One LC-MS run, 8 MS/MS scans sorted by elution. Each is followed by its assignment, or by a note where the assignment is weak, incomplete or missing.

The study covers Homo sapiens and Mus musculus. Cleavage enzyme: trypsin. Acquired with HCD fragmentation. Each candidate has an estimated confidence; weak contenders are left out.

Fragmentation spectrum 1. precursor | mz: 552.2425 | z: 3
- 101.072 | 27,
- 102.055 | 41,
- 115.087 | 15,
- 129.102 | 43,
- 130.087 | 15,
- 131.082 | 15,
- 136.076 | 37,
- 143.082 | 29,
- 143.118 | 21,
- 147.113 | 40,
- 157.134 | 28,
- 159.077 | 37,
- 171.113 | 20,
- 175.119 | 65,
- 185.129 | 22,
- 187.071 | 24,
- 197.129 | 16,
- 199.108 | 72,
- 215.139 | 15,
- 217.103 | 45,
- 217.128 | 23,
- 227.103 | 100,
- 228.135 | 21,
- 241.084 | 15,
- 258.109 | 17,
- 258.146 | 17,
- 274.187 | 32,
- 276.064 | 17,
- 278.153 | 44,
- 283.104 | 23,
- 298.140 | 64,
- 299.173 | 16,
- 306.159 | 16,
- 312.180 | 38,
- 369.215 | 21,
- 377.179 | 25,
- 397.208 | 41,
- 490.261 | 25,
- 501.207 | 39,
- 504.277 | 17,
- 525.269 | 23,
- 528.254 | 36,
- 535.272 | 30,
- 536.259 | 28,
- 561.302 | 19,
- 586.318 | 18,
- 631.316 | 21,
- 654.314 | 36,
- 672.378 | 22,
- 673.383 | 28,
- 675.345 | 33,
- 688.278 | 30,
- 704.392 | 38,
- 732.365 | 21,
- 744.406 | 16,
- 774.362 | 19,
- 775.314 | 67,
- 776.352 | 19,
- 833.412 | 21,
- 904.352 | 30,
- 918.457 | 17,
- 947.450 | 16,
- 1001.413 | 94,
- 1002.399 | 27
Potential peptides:
- PEAVQEPESC[Carbamidomethyl]SEHR (confidence 99%)
Theoretical neutral mass: 1653.7053 Da | Precursor mass error: +0.2 ppm | Cleavage: one end was not made by the enzyme
Fragment assignments: 101.072 [imm(Q)] | 102.055 [imm(E)] | 175.119 [y1] | 199.108 [a2] | 227.103 [b2] | 298.140 [b3] | 299.173 [internal AVQ] | 312.180 [y2] | 369.215 [a4] | 397.208 [b4] | 501.207 [y8^2+] | 525.269 [b5] | 528.254 [y4] | 654.314 [b6] | 688.278 [y5] | 775.314 [y6] | 904.352 [y7] | 1001.413 [y8]

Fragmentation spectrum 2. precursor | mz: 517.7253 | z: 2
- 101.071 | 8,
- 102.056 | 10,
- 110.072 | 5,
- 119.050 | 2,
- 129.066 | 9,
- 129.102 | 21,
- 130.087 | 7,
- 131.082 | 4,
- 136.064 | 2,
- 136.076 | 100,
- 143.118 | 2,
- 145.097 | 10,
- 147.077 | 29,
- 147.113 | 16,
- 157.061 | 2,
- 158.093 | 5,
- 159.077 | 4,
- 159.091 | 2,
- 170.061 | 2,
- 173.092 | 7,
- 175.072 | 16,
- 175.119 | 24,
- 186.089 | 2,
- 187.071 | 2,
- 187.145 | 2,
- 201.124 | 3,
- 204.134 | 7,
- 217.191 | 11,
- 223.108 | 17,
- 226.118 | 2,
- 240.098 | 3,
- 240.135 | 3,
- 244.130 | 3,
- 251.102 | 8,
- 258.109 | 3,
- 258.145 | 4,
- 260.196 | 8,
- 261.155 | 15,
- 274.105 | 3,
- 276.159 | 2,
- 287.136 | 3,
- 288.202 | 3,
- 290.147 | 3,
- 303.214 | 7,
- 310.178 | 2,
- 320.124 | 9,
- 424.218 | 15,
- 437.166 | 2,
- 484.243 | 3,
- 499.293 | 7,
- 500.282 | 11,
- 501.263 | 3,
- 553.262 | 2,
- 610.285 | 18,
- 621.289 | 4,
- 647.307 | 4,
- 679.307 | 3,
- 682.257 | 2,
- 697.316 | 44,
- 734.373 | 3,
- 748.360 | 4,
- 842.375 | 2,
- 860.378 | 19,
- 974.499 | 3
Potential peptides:
- SSYSGEYGGK (confidence 99%)
Theoretical neutral mass: 1033.4353 Da | Precursor mass error: +0.8 ppm | Cleavage: one end was not made by the enzyme
Fragment assignments: 102.056 [imm(E)] | 129.102 [y1-H2O] | 130.087 [y1-NH3] | 136.076 [imm(Y)] | 147.077 [a2] | 147.113 [y1] | 157.061 [b2-H2O] | 159.077 [internal GE-CO] | 175.072 [b2] | 187.071 [internal GE] | 204.134 [y2] | 223.108 [internal SY-CO] | 244.130 [y3-NH3] | 251.102 [internal SY] | 261.155 [y3] | 274.105 [internal SGE] | 320.124 [b3-H2O] | 424.218 [y4] | 437.166 [internal YSGE] | 553.262 [y5] | 610.285 [y6] | 679.307 [y7-H2O] | 697.316 [y7] | 842.375 [y8-H2O] | 860.378 [y8]

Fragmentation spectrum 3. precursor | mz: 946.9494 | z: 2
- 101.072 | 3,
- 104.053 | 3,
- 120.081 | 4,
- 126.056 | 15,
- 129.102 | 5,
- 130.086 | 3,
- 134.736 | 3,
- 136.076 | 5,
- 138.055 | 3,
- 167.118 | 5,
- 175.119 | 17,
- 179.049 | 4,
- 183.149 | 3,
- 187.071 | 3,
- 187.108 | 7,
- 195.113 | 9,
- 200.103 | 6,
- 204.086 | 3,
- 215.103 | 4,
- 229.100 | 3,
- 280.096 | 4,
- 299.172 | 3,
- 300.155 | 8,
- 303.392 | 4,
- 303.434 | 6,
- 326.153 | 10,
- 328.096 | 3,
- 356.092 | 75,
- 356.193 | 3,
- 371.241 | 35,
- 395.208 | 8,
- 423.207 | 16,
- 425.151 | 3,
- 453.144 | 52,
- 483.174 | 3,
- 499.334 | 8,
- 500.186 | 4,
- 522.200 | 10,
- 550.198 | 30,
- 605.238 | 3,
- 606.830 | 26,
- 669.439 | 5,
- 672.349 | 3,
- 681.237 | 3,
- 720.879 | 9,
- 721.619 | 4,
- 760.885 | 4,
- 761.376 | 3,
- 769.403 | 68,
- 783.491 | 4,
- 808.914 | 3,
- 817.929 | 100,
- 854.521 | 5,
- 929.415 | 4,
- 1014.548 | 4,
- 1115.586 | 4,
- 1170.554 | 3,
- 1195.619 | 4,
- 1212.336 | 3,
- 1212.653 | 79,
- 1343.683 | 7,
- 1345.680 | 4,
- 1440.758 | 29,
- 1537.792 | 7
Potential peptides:
- C[Pyro-carbamidomethyl]DPPPMPTC[Carbamidomethyl]ANGLKPVR (confidence 75%)
Fragment assignments: 104.053 [imm(M)] | 167.118 [internal PP-CO] | 175.119 [y1] | 195.113 [internal PP] | 229.100 [internal PM] | 326.153 [internal PPM] | 328.096 [a3] | 356.092 [b3] | 356.193 [internal ANGL] | 371.241 [y3] | 423.207 [internal PPPM] | 425.151 [a4] | 453.144 [b4] | 499.334 [y4] | 522.200 [a5] | 550.198 [b5] | 606.830 [y11^2+] | 669.439 [y6] | 672.349 [y12^2+] | 681.237 [b6] | 720.879 [y13^2+] | 760.885 [y14-NH3^2+] | 769.403 [y14^2+] | 783.491 [y7] | 817.929 [y15^2+] | 854.521 [y8] | 1014.548 [y9] | 1195.619 [y11-NH3] | 1212.653 [y11] | 1343.683 [y12] | 1440.758 [y13] | 1537.792 [y14]

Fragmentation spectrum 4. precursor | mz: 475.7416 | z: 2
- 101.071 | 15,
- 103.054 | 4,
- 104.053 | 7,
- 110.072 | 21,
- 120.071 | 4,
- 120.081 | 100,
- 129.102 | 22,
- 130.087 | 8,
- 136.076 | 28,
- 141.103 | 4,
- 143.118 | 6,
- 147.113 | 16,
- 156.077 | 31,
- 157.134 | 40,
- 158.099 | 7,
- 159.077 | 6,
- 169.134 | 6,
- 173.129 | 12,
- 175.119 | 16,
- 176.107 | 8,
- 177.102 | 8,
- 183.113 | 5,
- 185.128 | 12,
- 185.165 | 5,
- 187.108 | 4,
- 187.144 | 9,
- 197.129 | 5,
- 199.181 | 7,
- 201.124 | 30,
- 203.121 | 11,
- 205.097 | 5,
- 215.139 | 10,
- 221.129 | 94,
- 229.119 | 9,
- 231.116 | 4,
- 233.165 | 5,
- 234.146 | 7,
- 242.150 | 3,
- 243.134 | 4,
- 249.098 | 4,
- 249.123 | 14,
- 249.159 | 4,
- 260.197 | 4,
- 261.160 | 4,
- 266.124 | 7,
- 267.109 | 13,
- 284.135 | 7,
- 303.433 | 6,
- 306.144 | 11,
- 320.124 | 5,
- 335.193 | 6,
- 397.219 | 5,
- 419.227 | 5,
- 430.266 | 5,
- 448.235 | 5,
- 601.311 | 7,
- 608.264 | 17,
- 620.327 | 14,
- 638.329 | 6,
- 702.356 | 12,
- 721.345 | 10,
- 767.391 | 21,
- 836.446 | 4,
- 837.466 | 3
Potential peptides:
- TFTGFLQH (confidence 75%)
Fragment assignments: 101.071 [imm(Q)] | 110.072 [imm(H)] | 120.081 [imm(F)] | 156.077 [y1] | 221.129 [a2] | 231.116 [b2-H2O] | 249.123 [b2] | 266.124 [y2-H2O] | 267.109 [y2-NH3] | 284.135 [y2] | 306.144 [internal FTG] | 397.219 [y3] | 419.227 [internal TGFL] | 601.311 [y5] | 702.356 [y6]

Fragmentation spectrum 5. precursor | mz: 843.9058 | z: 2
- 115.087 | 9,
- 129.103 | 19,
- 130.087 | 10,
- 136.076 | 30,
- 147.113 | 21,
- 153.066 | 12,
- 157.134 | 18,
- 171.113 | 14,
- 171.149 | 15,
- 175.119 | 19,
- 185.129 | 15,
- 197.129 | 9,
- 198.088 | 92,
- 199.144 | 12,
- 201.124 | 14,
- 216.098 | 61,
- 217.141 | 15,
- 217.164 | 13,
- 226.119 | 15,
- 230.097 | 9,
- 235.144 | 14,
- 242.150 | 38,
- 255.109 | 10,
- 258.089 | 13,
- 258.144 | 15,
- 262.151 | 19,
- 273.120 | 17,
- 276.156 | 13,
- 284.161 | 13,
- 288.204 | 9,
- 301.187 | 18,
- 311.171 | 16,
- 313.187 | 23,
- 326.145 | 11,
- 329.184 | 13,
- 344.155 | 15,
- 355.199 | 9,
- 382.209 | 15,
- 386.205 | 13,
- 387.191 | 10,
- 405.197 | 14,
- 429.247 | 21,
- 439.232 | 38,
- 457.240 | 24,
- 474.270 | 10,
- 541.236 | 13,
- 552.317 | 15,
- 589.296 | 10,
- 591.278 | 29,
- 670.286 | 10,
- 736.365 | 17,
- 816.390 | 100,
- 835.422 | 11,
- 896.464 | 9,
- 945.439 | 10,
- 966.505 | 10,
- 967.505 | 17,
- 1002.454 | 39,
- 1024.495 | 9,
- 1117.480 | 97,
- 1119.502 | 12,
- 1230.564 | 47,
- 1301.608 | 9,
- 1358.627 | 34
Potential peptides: unassigned

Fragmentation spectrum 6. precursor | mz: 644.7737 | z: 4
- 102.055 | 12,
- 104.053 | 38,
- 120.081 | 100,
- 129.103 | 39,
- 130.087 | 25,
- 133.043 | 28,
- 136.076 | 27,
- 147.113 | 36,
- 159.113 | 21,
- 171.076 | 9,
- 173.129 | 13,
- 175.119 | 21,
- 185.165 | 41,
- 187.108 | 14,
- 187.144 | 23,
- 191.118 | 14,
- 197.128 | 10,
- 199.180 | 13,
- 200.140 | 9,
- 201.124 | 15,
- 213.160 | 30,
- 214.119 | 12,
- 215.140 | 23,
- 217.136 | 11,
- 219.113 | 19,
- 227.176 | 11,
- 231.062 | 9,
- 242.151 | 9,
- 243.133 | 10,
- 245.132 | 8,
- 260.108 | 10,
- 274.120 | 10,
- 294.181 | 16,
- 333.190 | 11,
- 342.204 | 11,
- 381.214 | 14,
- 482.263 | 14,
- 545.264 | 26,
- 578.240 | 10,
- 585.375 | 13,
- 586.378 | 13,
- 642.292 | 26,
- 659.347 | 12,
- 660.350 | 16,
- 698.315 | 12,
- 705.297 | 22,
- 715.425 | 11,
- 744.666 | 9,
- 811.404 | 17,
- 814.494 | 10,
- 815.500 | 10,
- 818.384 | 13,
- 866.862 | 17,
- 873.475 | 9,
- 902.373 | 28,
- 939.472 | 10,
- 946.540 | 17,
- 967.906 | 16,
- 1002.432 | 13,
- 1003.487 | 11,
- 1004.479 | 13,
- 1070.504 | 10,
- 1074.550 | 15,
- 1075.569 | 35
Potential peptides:
- DDNPSLPPFERPEAEAMC[Carbamidomethyl]TSFK with a calcium ion in place of two protons (+37.947 Da) (unlocalised) (confidence 40%)
Fragment assignments: 102.055 [imm(E)] | 104.053 [imm(M)] | 120.081 [imm(F)] | 129.103 [y1-H2O] | 130.087 [y1-NH3] | 133.043 [imm(C(cam))] | 147.113 [y1] | 231.062 [b2] | 294.181 [y2] | 381.214 [y3] | 482.263 [y4] | 578.240 [y10-H2O^2+] | 642.292 [y5] | 744.666 [y19^3+] | 866.862 [b15^2+] | 902.373 [b16^2+] | 967.906 [b17^2+]

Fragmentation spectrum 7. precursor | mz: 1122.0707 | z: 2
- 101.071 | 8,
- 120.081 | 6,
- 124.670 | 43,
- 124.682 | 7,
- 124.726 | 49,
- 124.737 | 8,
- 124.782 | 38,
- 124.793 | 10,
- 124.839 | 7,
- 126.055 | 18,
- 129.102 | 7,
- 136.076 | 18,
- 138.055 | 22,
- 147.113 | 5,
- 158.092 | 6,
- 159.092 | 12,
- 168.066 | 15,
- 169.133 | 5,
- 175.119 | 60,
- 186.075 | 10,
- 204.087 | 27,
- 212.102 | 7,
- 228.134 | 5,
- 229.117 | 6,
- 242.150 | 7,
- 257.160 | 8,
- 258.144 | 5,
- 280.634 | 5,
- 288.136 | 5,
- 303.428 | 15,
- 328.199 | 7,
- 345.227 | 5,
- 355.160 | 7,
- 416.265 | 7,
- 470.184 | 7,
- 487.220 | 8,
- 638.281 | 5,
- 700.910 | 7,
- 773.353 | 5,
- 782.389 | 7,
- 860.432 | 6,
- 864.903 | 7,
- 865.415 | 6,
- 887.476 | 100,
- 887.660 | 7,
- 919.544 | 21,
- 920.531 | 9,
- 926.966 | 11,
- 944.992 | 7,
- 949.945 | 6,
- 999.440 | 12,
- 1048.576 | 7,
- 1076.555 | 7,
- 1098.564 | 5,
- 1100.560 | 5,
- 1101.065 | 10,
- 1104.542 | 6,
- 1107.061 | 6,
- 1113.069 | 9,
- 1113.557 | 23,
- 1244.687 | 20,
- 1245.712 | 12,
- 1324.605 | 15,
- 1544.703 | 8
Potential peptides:
- SN[Ammonia-loss]GLDC[Carbamidomethyl]VNRPVEGYLAVAAVR (confidence 70%)
Fragment assignments: 136.076 [imm(Y)] | 158.092 [y1-NH3] | 175.119 [y1] | 229.117 [internal LD] | 242.150 [internal AVA] | 257.160 [y2-NH3] | 328.199 [y3-NH3] | 345.227 [y3] | 355.160 [b4] | 416.265 [y4] | 470.184 [b5] | 700.910 [y13^2+] | 864.903 [b16^2+] | 887.476 [y16^2+] | 919.544 [y9] | 944.992 [y17^2+] | 949.945 [b18^2+] | 999.440 [b9] | 1048.576 [y10] | 1113.069 [precursor-H2O^2+] | 1113.557 [precursor-NH3^2+] | 1244.687 [y12] | 1324.605 [b12] | 1544.703 [b14]

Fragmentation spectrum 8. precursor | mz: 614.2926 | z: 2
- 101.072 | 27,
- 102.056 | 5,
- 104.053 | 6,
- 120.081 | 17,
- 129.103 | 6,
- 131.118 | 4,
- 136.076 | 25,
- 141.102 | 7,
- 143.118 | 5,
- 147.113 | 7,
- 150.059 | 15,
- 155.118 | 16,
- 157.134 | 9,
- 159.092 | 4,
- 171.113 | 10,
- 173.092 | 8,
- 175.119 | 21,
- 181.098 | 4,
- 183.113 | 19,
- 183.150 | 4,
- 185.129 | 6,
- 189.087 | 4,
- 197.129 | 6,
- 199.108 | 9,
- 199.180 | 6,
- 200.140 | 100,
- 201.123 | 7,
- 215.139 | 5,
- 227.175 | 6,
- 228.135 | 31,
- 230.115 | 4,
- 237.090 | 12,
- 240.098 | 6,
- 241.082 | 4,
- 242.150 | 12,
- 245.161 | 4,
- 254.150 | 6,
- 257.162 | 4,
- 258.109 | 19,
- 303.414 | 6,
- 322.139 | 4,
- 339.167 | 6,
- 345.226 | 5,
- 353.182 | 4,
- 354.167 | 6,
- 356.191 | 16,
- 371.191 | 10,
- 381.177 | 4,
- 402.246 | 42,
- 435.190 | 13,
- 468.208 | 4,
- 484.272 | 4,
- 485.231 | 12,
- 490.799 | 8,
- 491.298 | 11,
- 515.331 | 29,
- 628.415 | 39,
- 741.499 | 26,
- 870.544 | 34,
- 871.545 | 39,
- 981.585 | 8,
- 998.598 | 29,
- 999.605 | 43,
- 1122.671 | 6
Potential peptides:
- ATVMNYLPTSM (confidence 60%)
Fragment assignments: 104.053 [imm(M)] | 136.076 [imm(Y)] | 150.059 [y1] | 173.092 [b2] | 237.090 [y2] | 254.150 [b3-H2O] | 435.190 [y4]